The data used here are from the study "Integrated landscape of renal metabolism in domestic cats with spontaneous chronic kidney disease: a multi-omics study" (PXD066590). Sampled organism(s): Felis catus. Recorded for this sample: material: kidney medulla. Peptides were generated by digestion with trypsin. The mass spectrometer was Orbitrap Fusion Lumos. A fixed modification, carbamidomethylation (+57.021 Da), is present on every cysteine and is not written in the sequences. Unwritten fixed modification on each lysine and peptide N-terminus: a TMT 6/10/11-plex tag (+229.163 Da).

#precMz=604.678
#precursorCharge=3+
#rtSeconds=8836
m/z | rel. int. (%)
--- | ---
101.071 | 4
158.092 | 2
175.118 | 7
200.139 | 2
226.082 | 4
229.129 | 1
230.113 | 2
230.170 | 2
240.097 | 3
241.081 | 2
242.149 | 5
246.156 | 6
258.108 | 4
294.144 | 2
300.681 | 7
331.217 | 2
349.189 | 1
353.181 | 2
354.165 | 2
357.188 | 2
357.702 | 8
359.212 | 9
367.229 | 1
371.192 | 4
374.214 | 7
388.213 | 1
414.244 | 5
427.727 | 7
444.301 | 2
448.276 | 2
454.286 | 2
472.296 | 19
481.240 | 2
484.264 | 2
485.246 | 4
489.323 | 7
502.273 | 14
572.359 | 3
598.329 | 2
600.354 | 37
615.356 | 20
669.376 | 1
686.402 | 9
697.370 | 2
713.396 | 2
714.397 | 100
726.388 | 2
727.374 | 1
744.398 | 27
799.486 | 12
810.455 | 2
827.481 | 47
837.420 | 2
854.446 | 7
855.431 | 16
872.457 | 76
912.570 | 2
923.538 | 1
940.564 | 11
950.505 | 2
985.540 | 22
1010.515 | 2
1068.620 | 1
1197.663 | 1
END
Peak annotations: 175.118 = y1, 246.156 = y2, 374.214 = y3, 502.273 = y4, 615.356 = y5, 744.398 = y6, 872.457 = y7, 985.540 = y8, 359.212 = b1, 472.296 = b2, 600.354 = b3, 714.397 = b4, 827.481 = b5, 940.564 = b6, 1068.620 = b7, 1197.663 = b8, 158.092 = y1-NH3, 229.129 = y2-NH3, 357.188 = y3-NH3, 485.246 = y4-NH3, 598.329 = y5-NH3, 726.388 = y6-H2O, 727.374 = y6-NH3, 854.446 = y7-H2O, 855.431 = y7-NH3, 427.727 = y7-H2O++, 484.264 = y8-H2O++, 454.286 = b2-H2O, 697.370 = b4-NH3, 810.455 = b5-NH3, 923.538 = b6-NH3, 331.217 = a1, 444.301 = a2, 572.359 = a3, 686.402 = a4, 799.486 = a5, 912.570 = a6, 230.113 = internal QE-CO, 240.097 = internal QE-H2O, 242.149 = internal LQ, 258.108 = internal QE, 353.181 = internal IQE-H2O, 371.192 = internal IQE, 101.071 = imm Q, 230.170 = cleaved tag
Peptide matches:
1) ELQNLIQELQQAR, firm, 99%
Molecular formula: C75[13C]4H135N22[15N]O25
Explained intensity: 90%
Cleavages seen: 12 of 12
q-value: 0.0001
Neutral mass: 1811.012 Da
Order not shown by the fragments: none